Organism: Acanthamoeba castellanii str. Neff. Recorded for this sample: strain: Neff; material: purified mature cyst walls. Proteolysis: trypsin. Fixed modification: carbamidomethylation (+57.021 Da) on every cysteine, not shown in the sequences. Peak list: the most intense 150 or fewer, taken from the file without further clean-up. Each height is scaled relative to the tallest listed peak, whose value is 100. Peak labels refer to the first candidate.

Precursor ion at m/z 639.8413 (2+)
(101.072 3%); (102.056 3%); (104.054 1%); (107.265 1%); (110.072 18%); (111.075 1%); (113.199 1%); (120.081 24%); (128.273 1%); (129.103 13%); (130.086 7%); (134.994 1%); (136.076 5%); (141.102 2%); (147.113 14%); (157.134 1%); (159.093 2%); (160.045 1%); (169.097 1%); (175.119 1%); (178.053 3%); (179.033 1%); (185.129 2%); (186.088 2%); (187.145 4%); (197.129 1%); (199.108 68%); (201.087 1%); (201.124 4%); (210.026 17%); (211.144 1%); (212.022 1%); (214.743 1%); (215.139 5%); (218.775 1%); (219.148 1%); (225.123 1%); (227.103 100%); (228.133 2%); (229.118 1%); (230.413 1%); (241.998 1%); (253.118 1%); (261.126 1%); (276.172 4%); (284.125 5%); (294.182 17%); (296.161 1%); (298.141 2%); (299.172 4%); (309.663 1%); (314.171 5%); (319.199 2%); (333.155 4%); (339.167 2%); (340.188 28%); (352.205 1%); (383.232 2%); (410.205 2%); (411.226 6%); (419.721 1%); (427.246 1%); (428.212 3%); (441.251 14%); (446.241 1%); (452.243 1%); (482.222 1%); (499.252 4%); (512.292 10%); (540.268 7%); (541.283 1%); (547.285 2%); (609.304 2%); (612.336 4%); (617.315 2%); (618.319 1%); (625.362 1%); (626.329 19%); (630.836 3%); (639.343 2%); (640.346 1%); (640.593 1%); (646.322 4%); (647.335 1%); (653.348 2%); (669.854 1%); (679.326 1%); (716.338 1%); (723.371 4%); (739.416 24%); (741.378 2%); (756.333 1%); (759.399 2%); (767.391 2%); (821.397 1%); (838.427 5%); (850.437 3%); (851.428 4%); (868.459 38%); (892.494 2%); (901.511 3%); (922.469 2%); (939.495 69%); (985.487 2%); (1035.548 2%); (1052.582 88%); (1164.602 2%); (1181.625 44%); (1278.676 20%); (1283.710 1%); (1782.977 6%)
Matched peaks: y1 +K 147.113 | y2 +F 294.182 | y3 +F 441.251 | y4 +A 512.292 | y5 +N 626.329 | y6 +L 739.416 | y7 +E 868.459 | y8 +A 939.495 | y9 +L 1052.582 | y10 +E 1181.625 | b2 +PE 227.103 | b3 +L 340.188 | b4 +A 411.226 | b5 +E 540.268 | b6 +L 653.348 | b7 +N 767.391 | b8 +A 838.427 | y1-18 129.103 | y1-17 130.086 | y2-18 276.172 | y5-17 609.304 | y7-17 851.428 | y8-17 922.469 | y9-17 1035.548 | y10-17 1164.602 | a2 199.108 | a4 383.232 | precursor-18^2 630.836 | precursor 1278.676 | int LA-28 157.134 | int LA 185.129 | int NA 186.088 | int AE 201.087 | int LN 228.133 | int ELA-18 296.161 | int LNA 299.172 | int ELA 314.171 | int NAF 333.155 | int AELN 428.212 | int LNAF 446.241 | imm E 102.056 | imm F 120.081
Matches: {"PELAELNAFFK": "99%"}
Modifications: none
Molecular formula: C61H91N13O17
Calculated mass: 1277.6656 Da
Precursor mass error: +1.9 ppm
Bond coverage: 10 of 10
From protein: Uncharacterized protein (ACA1_172040, L8HGH2)
Residues whose order the peaks leave open: none